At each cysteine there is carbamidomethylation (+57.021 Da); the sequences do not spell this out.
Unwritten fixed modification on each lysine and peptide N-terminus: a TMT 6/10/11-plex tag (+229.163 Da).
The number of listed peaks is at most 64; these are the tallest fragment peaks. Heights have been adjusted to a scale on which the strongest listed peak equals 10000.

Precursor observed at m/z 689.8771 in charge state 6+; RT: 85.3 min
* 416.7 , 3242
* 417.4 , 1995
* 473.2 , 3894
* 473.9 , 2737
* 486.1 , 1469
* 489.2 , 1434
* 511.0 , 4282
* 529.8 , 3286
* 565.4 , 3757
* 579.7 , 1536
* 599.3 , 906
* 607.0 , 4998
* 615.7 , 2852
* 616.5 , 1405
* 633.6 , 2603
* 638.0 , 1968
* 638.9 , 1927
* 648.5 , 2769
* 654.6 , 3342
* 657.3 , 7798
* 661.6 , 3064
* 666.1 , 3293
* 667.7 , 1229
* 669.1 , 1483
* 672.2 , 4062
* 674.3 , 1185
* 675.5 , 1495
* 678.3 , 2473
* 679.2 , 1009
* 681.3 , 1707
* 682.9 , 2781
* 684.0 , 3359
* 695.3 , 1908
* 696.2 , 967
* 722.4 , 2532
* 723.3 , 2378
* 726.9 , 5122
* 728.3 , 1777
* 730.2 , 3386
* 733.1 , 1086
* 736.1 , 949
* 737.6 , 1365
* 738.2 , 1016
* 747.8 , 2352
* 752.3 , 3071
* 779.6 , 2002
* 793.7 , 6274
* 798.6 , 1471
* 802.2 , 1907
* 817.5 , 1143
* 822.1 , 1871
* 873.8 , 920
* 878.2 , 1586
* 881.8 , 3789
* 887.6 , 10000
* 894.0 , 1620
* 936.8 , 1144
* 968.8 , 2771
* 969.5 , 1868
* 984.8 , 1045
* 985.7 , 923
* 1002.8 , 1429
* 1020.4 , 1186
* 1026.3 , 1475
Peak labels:
489.2: y4
511.0: y9++
657.3: y18+++
887.6: y24+++
416.7: b6++
529.8: b8++
565.4: b9++
738.2: b12++
822.1: b14++
936.8: y25+++ or y17++
Likeliest peptide: GVPVLHLIATPFPAVWHTPADTEANLHPPTVHNLSR (90%)
Precursor mass error: +0.6 ppm
Matched intensity: 24%
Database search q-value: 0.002
Species: Mus musculus
Order not shown by the fragments: G1-H6, T10-F12, P13-A14, V15-T18, P19-H27, P28-H32, N33-R36

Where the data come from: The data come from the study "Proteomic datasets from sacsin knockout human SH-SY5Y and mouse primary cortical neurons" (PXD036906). The biological material was derived from Mus musculus. Cleaved with trypsin. Note that fragmentation was by CID. Low-resolution MS/MS; allow 0.5 m/z on fragment masses.